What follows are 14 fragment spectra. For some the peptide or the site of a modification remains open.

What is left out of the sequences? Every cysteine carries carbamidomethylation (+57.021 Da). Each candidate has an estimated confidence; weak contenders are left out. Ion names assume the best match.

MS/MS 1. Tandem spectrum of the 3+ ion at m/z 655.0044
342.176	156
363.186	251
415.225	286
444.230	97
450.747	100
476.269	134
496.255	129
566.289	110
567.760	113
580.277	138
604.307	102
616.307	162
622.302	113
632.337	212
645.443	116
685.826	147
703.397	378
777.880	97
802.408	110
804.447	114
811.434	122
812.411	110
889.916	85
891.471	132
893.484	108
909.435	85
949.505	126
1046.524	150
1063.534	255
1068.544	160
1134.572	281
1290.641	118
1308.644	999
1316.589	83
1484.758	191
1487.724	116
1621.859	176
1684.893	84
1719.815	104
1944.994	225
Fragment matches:
363.186: y_3
476.269: y_4
703.397: y_6
804.447: y_7
891.471: y_8
1063.534: y_10
1134.572: y_11
1621.859: y_15
342.176: b_3
415.225: b_7²⁺
450.747: b_8²⁺
580.277: b_11²⁺
1487.724: b_14
802.408: y_15-H2O²⁺
496.255: b_5-H2O
811.434: b_7-H2O
812.411: b_7-NH3
622.302: b_12-NH3²⁺
685.826: b_13-H2O²⁺
Top hit: NQVTATK[hydroxyisobutyryl]ADGSTQVIDTK
Match confidence: 40%
Runners-up: other (confidence 60%)
Measured neutral mass: 1961.991 Da

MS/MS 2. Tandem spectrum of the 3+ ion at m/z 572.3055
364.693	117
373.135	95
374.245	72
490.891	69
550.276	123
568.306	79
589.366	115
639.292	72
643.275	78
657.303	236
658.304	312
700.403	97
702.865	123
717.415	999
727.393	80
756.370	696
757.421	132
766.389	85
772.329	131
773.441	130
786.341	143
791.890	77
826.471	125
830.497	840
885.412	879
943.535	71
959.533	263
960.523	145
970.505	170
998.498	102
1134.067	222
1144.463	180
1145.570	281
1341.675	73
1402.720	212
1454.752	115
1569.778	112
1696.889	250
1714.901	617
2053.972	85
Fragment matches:
374.245: y_3
717.415: y_5
830.497: y_6
959.533: y_7
657.303: b_5
756.370: b_6
885.412: b_7
998.498: b_8
1341.675: b_10
1454.752: b_11
639.292: b_5-H2O
970.505: a_8
1714.901: p
Top hit: LYHNEVEIEK[hydroxyisobutyryl]LNK
Match confidence: 90%
Source protein: Structural maintenance of chromosomes protein 1A (Smc1a, Q9CU62)
Measured neutral mass: 1713.895 Da
Order not shown by the fragments: L1-E5, E9-K10, N12-K13

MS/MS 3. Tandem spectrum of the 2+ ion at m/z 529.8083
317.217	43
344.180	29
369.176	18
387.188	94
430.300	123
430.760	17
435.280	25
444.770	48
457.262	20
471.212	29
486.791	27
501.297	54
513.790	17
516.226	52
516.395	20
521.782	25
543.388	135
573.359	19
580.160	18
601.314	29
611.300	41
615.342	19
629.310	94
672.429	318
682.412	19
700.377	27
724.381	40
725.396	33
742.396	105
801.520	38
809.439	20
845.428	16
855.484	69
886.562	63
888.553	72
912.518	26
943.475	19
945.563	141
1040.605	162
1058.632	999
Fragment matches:
317.217: y_3
430.300: y_4
543.388: y_5
672.429: y_6
886.562: y_7
501.297: y_8²⁺
387.188: b_3
516.226: b_4
629.310: b_5
742.396: b_6
855.484: b_7
912.518: b_8
369.176: b_3-H2O
611.300: b_5-H2O
724.381: b_6-H2O
344.180: int. K[hydroxyisobutyryl]E
457.262: int. K[hydroxyisobutyryl]EL
Top hit: GDK[hydroxyisobutyryl]ELLIGK
Match confidence: 90%
Measured neutral mass: 1057.602 Da
Order not shown by the fragments: none

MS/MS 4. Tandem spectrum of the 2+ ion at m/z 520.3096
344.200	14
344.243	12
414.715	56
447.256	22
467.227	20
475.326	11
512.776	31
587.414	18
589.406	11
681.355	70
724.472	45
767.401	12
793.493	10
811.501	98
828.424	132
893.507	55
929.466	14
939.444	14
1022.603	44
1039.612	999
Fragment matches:
587.414: y_4
724.472: y_5
811.501: y_6
893.507: b_7
447.256: b_7²⁺
793.493: y_6-H2O
1039.612: p
Top hit: DLSHILK[hydroxyisobutyryl]K
Match confidence: 35%
Runners-up: other (confidence 65%)
Measured neutral mass: 1038.605 Da

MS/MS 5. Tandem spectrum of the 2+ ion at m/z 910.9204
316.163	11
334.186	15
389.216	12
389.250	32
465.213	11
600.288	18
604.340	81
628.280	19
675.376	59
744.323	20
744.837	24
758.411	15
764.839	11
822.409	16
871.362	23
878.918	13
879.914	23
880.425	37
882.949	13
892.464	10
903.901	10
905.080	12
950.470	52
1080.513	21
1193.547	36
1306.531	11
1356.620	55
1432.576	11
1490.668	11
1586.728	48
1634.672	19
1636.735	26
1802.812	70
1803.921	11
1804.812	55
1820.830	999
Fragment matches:
389.250: y_2
604.340: y_4
675.376: y_5
822.409: y_6
950.470: y_7
1193.547: y_9
1356.620: y_10
744.323: y_11²⁺
1586.728: y_12
465.213: b_4
628.280: b_5
871.362: b_7
1432.576: b_12
758.411: y_6-CH4SO
316.163: b_3-H2O
878.918: p-CH4SO²⁺
1820.830: p
Top hit: FSVMYNEQM[Oxidation]ASQK[hydroxyisobutyryl]R
Match confidence: 90%
Source protein: UbiE1 (Tmt1a, Q1XG79)
Measured neutral mass: 1819.826 Da
Order not shown by the fragments: F1-S2, N6-E7, S11-Q12, K13-R14

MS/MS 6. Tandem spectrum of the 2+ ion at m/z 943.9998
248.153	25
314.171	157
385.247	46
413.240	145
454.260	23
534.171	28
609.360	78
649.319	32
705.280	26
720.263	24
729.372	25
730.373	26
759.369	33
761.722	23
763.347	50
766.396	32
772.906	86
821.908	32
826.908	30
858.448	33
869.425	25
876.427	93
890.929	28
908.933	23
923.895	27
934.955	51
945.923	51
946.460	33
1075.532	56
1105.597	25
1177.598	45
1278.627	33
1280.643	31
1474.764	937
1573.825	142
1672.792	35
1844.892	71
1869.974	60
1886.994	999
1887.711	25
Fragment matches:
763.347: y_6
876.427: y_7
1177.598: y_10
1474.764: y_13
1573.825: y_14
314.171: b_3
413.240: b_4
609.360: b_6
729.372: y_13-NH3²⁺
385.247: a_4
1886.994: p
Top hit: AEIVPVTTTVLDDKGDK[hydroxyisobutyryl]
Match confidence: 30%
Runners-up: AEIVPVTTTVLDDK[hydroxyisobutyryl]GDK (confidence 10%); other (confidence 60%)
Measured neutral mass: 1885.985 Da

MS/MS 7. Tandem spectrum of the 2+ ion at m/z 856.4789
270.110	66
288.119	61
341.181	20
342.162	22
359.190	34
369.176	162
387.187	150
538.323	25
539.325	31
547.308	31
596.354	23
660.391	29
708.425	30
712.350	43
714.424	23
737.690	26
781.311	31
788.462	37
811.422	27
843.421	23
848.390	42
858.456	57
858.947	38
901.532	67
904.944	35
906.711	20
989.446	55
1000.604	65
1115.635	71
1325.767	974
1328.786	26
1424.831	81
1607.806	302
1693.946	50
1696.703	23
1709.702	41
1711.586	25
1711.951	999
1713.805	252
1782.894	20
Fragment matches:
547.308: y_4
660.391: y_5
901.532: y_7
1000.604: y_8
1115.635: y_9
1325.767: y_11
1424.831: y_12
288.119: b_3
387.187: b_4
712.350: b_7
811.422: b_8
270.110: b_3-H2O
369.176: b_4-H2O
359.190: a_4
1711.951: p
538.323: int. PLDVL
Top hit: GETVPLDVLQIK[hydroxyisobutyryl]GEK
Match confidence: 80%
Runners-up: GETVPLDVLQIKGEK[hydroxyisobutyryl] (confidence 10%)
Source protein: Acylglycerol kinase, mitochondrial (Agk, Q9ESW4)
Measured neutral mass: 1710.943 Da

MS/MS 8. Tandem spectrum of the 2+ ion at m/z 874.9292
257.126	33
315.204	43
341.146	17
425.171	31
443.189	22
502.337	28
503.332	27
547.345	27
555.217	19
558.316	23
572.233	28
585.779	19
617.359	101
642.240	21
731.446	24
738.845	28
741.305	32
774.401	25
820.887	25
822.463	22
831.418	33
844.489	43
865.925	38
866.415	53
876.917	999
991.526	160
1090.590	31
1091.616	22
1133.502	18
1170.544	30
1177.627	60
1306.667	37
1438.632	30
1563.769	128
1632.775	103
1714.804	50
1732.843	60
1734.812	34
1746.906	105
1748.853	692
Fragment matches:
502.337: y_3
617.359: y_4
844.489: y_6
991.526: y_7
1090.590: y_8
1177.627: y_9
1306.667: y_10
1563.769: y_13
257.126: b_3
443.189: b_5
572.233: b_6
642.240: b_7-NH3
741.305: b_8-NH3
865.925: p-H2O²⁺
866.415: p-NH3²⁺
1748.853: p
Top hit: ANAGEESVM[Oxidation]NLDK[hydroxyisobutyryl]LR
Match confidence: 90%
Source protein: Succinate dehydrogenase [ubiquinone] flavoprotein subunit, mitochondrial (Sdha, Q8K2B3)
Measured neutral mass: 1747.844 Da
Order not shown by the fragments: A1-N2, G4-E5, N10-L11, K13-R15

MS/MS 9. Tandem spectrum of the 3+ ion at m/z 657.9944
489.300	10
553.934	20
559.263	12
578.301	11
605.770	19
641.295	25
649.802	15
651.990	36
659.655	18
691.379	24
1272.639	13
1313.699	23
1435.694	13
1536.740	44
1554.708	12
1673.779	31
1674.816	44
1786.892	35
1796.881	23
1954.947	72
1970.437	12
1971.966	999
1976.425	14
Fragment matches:
489.300: y_4
691.379: y_6
1272.639: y_12
1435.694: y_13
1536.740: y_14
1786.892: y_16
641.295: b_12²⁺
1554.708: b_15
651.990: p-H2O³⁺
1971.966: p
Top hit: NAIHTYTQAGSHMAAK[hydroxyisobutyryl]GK
Match confidence: 35%
Runners-up: other (confidence 65%)
Measured neutral mass: 1970.961 Da

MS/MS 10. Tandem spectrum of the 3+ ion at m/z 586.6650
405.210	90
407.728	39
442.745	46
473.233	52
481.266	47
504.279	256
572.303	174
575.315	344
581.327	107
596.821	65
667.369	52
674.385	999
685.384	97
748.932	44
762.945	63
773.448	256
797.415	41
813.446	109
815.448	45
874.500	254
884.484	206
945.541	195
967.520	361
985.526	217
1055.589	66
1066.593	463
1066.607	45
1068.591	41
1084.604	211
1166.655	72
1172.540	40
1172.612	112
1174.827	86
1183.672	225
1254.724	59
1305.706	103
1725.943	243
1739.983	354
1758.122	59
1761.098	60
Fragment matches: nothing assigned
Top hit: no confident match
Measured neutral mass: 1756.973 Da

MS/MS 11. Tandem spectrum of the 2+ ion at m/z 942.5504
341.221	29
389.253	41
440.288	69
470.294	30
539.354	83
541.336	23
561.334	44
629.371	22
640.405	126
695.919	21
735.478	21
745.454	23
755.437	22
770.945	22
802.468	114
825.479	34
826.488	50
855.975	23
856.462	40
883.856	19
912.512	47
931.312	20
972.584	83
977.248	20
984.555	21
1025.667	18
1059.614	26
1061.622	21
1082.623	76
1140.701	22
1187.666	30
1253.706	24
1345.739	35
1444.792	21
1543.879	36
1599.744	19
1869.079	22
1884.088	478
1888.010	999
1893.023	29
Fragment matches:
389.253: y_2
561.334: y_4
745.454: y_6
802.468: y_7
972.584: y_9
1059.614: y_10
1187.666: y_12
1345.739: y_14
1444.792: y_15
1543.879: y_16
341.221: b_4
440.288: b_5
539.354: b_6
640.405: b_7
825.479: b_10
912.512: b_11
1082.623: b_13
1884.088: p
Top hit: GLVAVVTGGASGLGLATAK[hydroxyisobutyryl]R
Match confidence: 90%
Source protein: 3-hydroxyacyl-CoA dehydrogenase type-2 (Hsd17b10, A2AFQ2)
Measured neutral mass: 1883.086 Da
Order not shown by the fragments: G1-A4, G9-A10, G12-L13, L15-A16, T17-A18, K19-R20

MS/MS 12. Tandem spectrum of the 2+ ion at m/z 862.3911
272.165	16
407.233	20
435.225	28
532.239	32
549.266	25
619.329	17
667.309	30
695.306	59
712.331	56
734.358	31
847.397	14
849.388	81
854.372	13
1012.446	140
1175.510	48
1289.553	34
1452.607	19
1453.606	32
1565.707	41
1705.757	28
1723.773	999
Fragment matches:
619.329: y_4
734.358: y_5
849.388: y_6
1012.446: y_7
1175.510: y_8
1289.553: y_9
1452.607: y_10
1565.707: y_11
272.165: b_3
435.225: b_4
549.266: b_5
712.331: b_6
532.239: b_5-NH3
695.306: b_6-NH3
1723.773: p
1453.606: y_10 M+1
Top hit: TGLYNYYDDEK[hydroxyisobutyryl]EK
Match confidence: 90%
Source protein: Serpin H1 (Serpinh1, P19324)
Measured neutral mass: 1722.768 Da
Order not shown by the fragments: T1-G2, E10-K13

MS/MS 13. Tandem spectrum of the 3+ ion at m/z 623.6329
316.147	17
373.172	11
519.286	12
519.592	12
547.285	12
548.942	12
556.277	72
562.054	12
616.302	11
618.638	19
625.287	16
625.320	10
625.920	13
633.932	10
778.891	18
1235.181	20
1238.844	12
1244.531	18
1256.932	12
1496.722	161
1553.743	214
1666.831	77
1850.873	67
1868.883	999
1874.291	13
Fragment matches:
1496.722: y_11
1553.743: y_12
1666.831: y_13
556.277: y_13³⁺
316.147: b_3
373.172: b_4
547.285: y_8-NH3²⁺
1868.883: p
Top hit: SDLGPCEK[hydroxyisobutyryl]IHDENLR
Match confidence: 30%
Runners-up: other (confidence 70%)
Measured neutral mass: 1867.877 Da

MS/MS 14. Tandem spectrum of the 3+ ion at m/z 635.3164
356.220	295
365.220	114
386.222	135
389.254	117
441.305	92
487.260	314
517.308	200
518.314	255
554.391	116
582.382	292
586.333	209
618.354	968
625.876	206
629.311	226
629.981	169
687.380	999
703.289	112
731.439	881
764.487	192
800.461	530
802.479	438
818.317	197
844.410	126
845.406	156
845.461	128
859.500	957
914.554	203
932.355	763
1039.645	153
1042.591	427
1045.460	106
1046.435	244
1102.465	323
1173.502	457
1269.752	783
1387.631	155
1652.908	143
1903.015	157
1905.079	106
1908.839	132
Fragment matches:
389.254: y_2
517.308: y_3
618.354: y_4
731.439: y_5
802.479: y_6
859.500: y_7
703.289: b_5
818.317: b_6
932.355: b_7
1045.460: b_8
1102.465: b_9
1173.502: b_10
1387.631: b_12
629.311: p-H2O³⁺
Top hit: ICDQWDNLGALTQK[hydroxyisobutyryl]R
Match confidence: 90%
Source protein: Alpha-actinin-1 (Actn1, Q7TPR4)
Measured neutral mass: 1902.927 Da
Order not shown by the fragments: I1-W5, K14-R15

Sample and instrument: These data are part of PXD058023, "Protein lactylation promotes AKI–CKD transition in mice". The analysed material came from Mus musculus. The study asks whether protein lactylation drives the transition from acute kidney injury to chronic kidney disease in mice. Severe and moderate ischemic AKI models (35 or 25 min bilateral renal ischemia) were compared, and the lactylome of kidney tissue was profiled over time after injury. The enzyme used for digestion was trypsin. Mass spectrometer used: timsTOF Pro. Processing: isotope clusters collapsed and converted to charge 1; other peaks left as measured.